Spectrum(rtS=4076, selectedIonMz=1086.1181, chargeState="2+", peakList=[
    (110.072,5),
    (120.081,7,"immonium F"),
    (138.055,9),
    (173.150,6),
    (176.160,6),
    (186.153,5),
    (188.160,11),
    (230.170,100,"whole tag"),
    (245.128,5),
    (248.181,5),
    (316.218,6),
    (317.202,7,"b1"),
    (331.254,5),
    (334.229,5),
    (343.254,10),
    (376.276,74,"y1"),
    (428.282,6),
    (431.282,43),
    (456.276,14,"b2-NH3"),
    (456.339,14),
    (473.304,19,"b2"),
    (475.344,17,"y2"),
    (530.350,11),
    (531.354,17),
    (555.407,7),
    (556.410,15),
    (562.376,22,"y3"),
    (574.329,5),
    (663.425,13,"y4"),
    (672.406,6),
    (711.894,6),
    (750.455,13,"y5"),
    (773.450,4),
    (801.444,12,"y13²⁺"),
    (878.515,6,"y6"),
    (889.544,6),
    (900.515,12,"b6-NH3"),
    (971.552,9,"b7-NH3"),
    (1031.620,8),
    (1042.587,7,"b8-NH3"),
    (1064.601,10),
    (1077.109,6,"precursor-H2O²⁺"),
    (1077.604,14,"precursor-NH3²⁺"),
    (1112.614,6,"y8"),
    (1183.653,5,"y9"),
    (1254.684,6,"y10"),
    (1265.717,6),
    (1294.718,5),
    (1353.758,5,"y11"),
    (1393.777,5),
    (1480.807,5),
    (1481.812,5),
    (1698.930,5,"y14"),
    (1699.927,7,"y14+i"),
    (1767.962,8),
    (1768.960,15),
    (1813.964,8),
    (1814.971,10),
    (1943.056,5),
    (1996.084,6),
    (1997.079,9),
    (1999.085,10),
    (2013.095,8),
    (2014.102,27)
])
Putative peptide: (tmt)-SRPFTVAASFQSTSVK(tmt), 0.99
Molecular formula: C92[13C]8H161N23[15N]2O28 | Precursor error: +3.0 ppm | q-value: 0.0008 | Protein match: LIM domain and actin-binding protein 1 (LIMA1, Q9UHB6) | Species: Homo sapiens | Residues the ladder does not order: F4-T5, S9-F10

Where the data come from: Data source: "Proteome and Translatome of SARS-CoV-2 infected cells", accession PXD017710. Species of origin: Homo sapiens. Sample conditions: run type: fraction series; material: cells; fraction: 8. The proteins underwent trypsin digestion. Acquisition: HCD on Q Exactive HF.